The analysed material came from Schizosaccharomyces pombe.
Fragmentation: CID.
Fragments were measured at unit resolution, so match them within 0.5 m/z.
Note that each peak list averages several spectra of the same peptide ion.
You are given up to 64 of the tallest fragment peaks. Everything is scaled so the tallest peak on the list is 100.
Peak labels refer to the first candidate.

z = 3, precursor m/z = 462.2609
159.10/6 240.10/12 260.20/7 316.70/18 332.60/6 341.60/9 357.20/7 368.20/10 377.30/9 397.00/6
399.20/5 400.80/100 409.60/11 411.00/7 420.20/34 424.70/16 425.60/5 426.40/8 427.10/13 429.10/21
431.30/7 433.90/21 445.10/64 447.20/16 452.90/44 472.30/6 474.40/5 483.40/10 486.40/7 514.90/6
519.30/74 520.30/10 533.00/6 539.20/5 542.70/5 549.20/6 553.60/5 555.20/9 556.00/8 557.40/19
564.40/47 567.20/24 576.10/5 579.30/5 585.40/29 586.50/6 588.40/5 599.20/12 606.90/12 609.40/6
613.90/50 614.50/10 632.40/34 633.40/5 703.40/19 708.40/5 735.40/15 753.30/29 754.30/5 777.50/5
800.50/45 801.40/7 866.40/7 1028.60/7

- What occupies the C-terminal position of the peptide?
  Lysine [K].

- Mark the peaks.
  159.10,b2
240.10,b3-H2O
260.20,y5²⁺
316.70,y6²⁺
341.60,b7²⁺
357.20,b4
368.20,b8-H2O²⁺
377.30,b8²⁺
400.80,y8²⁺
420.20,y4
424.70,b9-H2O²⁺
433.90,b9²⁺
472.30,b5
474.40,b10-H2O²⁺
483.40,b10²⁺
514.90,y10²⁺
519.30,y5
520.30,y5 iso1
564.40,y11²⁺
585.40,b6
586.50,b6 iso1
613.90,y12²⁺
632.40,y6
633.40,y6 iso1
703.40,y7
735.40,b8-H2O
753.30,b8
754.30,b8 iso1
800.50,y8
801.40,y8 iso1
866.40,b9
1028.60,y10

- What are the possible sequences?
  * GTVVDIPALVDASK [0.99]